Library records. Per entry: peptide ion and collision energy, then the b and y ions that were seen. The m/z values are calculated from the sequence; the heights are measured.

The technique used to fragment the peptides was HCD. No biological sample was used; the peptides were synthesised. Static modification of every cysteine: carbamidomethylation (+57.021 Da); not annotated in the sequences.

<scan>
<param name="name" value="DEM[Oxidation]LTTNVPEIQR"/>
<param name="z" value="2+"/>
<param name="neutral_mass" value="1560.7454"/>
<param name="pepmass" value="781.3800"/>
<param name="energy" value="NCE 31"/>
<m_z>175.12 245.08 303.18 392.11 416.26 505.20 545.30 606.24 642.36 741.43 855.47 920.40 956.52 1057.56 1170.65</m_z>
<y>95.2 12.1 10.1 49.9 6.4 11.1 25.4 6.6 100.0 15.4 50.7 17.1 41.6 49.0 8.6</y>
<ion>"y1+" "b2+" "y2+" "b3+" "y3+" "b4+" "y4+" "b5+" "y5+" "y6+" "y7+" "b8+" "y8+" "y9+" "y10+"</ion>
</scan>

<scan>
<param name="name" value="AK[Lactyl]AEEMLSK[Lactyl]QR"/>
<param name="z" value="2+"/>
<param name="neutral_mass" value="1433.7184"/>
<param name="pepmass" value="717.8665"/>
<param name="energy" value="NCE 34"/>
<m_z>175.12 272.16 303.18 343.20 472.24 503.29 590.33 601.28 703.41 732.32 834.45 963.49 1092.54 1163.57</m_z>
<y>19.0 54.8 8.4 20.1 3.4 7.9 29.1 2.3 22.5 1.3 26.6 34.1 42.0 100.0</y>
<ion>"y1+" "b2+" "y2+" "b3+" "b4+" "y3+" "y4+" "b5+" "y5+" "b6+" "y6+" "y7+" "y8+" "y9+"</ion>
</scan>

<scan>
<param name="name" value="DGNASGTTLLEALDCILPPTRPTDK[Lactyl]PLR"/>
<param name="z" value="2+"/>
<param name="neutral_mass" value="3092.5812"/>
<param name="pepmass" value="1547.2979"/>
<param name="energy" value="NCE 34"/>
<m_z>175.12 287.10 358.14 385.26 585.37 700.40 898.50 1130.53 1349.75</m_z>
<y>13.1 2.1 2.1 7.1 100.0 2.2 6.0 1.7 4.8</y>
<ion>"y1+" "b3+" "b4+" "y3+" "y4+" "y5+" "y7+" "b12+" "y11+"</ion>
</scan>

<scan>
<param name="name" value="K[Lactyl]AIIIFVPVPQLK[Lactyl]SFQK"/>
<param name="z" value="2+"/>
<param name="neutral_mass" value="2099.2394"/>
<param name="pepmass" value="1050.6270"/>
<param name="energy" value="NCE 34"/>
<m_z>147.11 272.16 385.24 422.24 498.33 509.27 611.41 709.39 758.48 822.47 1047.58 1243.70 1342.77 1489.84 1602.93 1716.01</m_z>
<y>9.9 42.3 100.0 8.1 31.3 9.7 7.1 14.1 5.2 18.8 71.4 90.0 20.0 18.3 13.8 4.0</y>
<ion>"y1+" "b2+" "b3+" "y3+" "b4+" "y4+" "b5+" "y5+" "b6+" "y6+" "y8+" "y10+" "y11+" "y12+" "y13+" "y14+"</ion>
</scan>

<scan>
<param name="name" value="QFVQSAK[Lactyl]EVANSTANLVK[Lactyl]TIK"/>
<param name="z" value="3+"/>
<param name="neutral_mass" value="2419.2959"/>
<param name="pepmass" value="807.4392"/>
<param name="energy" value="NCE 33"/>
<m_z>147.11 260.20 276.13 361.24 375.20 431.23 495.75 503.26 545.28 561.36 590.29 660.43 661.33 666.38 773.51 861.45 887.56 958.59 990.49 1059.64 1089.56 1146.67 1160.59 1260.72 1331.75 1430.82</m_z>
<y>28.1 15.2 44.4 61.0 52.2 33.2 32.0 26.1 13.3 94.5 12.5 81.8 34.4 5.0 43.4 32.6 91.3 100.0 70.6 59.6 14.3 57.3 7.6 75.4 51.5 9.1</y>
<ion>"y1+" "y2+" "b2+" "y3+" "b3+" "b7++" "b8++" "b4+" "b9++" "y4+" "b5+" "y5+" "b6+" "y12++" "y6+" "b7+" "y7+" "y8+" "b8+" "y9+" "b9+" "y10+" "b10+" "y11+" "y12+" "y13+"</ion>
</scan>

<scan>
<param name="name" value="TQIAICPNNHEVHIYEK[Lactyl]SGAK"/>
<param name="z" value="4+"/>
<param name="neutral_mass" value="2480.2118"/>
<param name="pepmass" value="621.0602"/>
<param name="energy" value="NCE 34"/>
<m_z>147.11 181.61 218.15 230.11 275.17 343.20 362.20 414.23 484.26 552.79 562.32 566.61 598.96 602.32 666.84 691.36 735.37 736.36 792.39 849.42 854.43 897.94 967.51 1104.57 1203.64 1332.68 1469.74 1794.88</m_z>
<y>10.9 2.8 3.5 96.9 7.3 9.8 14.9 3.5 2.0 7.7 13.1 2.5 15.0 2.8 1.2 13.5 8.2 2.2 8.3 9.7 53.2 100.0 23.4 20.4 12.1 8.7 3.6 1.4</y>
<ion>"y1+" "y4++" "y2+" "b2+" "y3+" "b3+" "y4+" "b4+" "y8++" "y9++" "y5+" "y14+++" "y15+++" "y10++" "y11++" "y6+" "y12++" "b18+++" "y13++" "y14++" "y7+" "y15++" "y8+" "y9+" "y10+" "y11+" "y12+" "y15+"</ion>
</scan>

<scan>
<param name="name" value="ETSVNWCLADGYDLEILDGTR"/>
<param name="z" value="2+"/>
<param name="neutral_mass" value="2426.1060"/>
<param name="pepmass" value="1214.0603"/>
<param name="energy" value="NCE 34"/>
<m_z>175.12 231.10 318.13 333.19 448.22 561.30 674.38 717.32 803.43 916.51 1031.54 1194.60 1251.62 1366.65 1437.69 1550.77 1710.80 1896.88</m_z>
<y>26.3 7.7 6.0 100.0 14.6 17.9 20.8 6.8 8.6 29.8 17.4 10.5 54.1 29.5 41.4 26.2 26.0 9.0</y>
<ion>"y1+" "b2+" "b3+" "y3+" "y4+" "y5+" "y6+" "b6+" "y7+" "y8+" "y9+" "y10+" "y11+" "y12+" "y13+" "y14+" "y15+" "y16+"</ion>
</scan>

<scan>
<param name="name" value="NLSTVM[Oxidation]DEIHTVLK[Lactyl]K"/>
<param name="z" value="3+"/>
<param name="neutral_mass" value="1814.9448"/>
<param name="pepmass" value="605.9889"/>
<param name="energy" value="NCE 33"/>
<m_z>147.11 228.13 315.17 347.23 399.25 460.31 520.31 559.38 577.82 651.34 660.43 700.88 751.40 794.92 797.49 835.43 910.57 1039.61 1154.64 1301.68</m_z>
<y>78.5 87.9 16.5 77.9 13.6 40.4 7.8 23.7 11.4 61.7 45.0 25.9 15.6 100.0 63.4 13.4 19.5 13.4 37.7 16.9</y>
<ion>"y1+" "b2+" "b3+" "y2+" "y6++" "y3+" "y8++" "y4+" "y9++" "y10++" "y5+" "y11++" "y12++" "y13++" "y6+" "b14++" "y7+" "y8+" "y9+" "y10+"</ion>
</scan>

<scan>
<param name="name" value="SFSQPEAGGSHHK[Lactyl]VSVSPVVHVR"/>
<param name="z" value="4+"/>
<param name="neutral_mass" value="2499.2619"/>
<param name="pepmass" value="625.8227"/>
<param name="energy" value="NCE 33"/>
<m_z>175.12 206.13 235.11 255.66 274.19 322.14 353.72 397.24 411.25 450.20 472.61 490.29 510.31 585.32 609.00 609.38 639.88 652.01 664.33 684.36 706.44 708.41 776.94 793.47 820.46 848.97 877.48 892.54 912.99 977.52 979.57 1026.04 1078.64 1278.75 1415.81</m_z>
<y>26.6 4.4 93.9 4.6 8.5 18.5 38.5 21.2 29.6 5.4 2.8 2.8 40.2 2.6 4.0 17.6 2.7 5.4 19.3 48.0 100.0 12.3 6.5 69.0 2.2 3.9 21.6 16.5 73.2 41.4 66.9 47.7 31.6 18.1 8.7</y>
<ion>"y1+" "y3++" "b2+" "y4++" "y2+" "b3+" "y6++" "y7++" "y3+" "b4+" "y12+++" "y9++" "y4+" "y16+++" "y17+++" "y5+" "y11++" "y18+++" "b19+++" "y19+++" "y6+" "y12++" "y13++" "y7+" "y14++" "y15++" "y16++" "y8+" "y17++" "y18++" "y9+" "y19++" "y10+" "y11+" "y12+"</ion>
</scan>

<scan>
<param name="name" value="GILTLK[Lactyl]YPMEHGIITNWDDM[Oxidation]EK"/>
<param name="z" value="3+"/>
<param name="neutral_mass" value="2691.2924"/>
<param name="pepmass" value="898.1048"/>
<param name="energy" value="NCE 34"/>
<m_z>147.11 171.11 276.16 284.20 385.24 423.19 538.22 653.24 839.32 953.37 1054.41 1261.60</m_z>
<y>34.5 16.3 19.5 12.4 21.5 64.7 61.0 45.1 35.5 43.8 100.0 17.1</y>
<ion>"y1+" "b2+" "y2+" "b3+" "b4+" "y3+" "y4+" "y5+" "y6+" "y7+" "y8+" "y20++"</ion>
</scan>

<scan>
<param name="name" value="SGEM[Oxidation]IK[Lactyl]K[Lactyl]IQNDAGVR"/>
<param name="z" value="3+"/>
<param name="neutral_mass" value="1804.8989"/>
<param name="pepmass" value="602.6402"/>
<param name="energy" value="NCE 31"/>
<m_z>145.06 175.12 201.63 331.21 402.25 421.14 467.73 517.27 534.22 536.79 588.30 631.32 702.84 759.37 766.87 816.40 831.43 872.46 934.46 1072.57 1175.60</m_z>
<y>5.6 100.0 1.5 27.1 56.7 24.7 2.8 18.0 27.7 4.4 5.9 51.4 2.7 63.6 4.0 0.5 6.4 15.1 22.1 4.7 1.2</y>
<ion>"b2+" "y1+" "y4++" "y3+" "y4+" "b4+" "b7++" "y5+" "b5+" "y9++" "b9++" "y6+" "b11++" "y7+" "b13++" "b14++" "y13++" "y8+" "b7+" "y9+" "b9+"</ion>
</scan>

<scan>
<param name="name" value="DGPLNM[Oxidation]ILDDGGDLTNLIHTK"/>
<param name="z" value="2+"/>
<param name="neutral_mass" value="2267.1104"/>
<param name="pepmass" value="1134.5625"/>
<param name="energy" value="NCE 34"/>
<m_z>147.11 248.16 270.11 385.22 498.30 644.27 725.43 939.56 1168.63 1283.66 1398.69 1511.77 1624.85</m_z>
<y>11.7 21.4 56.9 99.0 35.4 22.6 17.7 28.6 73.7 55.0 70.4 100.0 45.3</y>
<ion>"y1+" "y2+" "b3+" "y3+" "y4+" "b6+" "y6+" "y8+" "y11+" "y12+" "y13+" "y14+" "y15+"</ion>
</scan>

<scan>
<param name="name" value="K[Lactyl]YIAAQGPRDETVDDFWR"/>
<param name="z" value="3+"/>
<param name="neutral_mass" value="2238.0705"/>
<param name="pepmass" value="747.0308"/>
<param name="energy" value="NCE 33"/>
<m_z>175.12 312.15 364.19 477.27 508.27 623.29 846.39 881.91 938.44 938.45 939.95 1019.98 1067.48</m_z>
<y>63.3 8.2 20.7 10.6 13.1 20.2 19.1 50.5 100.0 100.0 25.0 20.5 10.9</y>
<ion>"y1+" "y4++" "b2+" "b3+" "y3+" "y4+" "y14++" "y15++" "y7+" "y16++" "b16++" "y17++" "y8+"</ion>
</scan>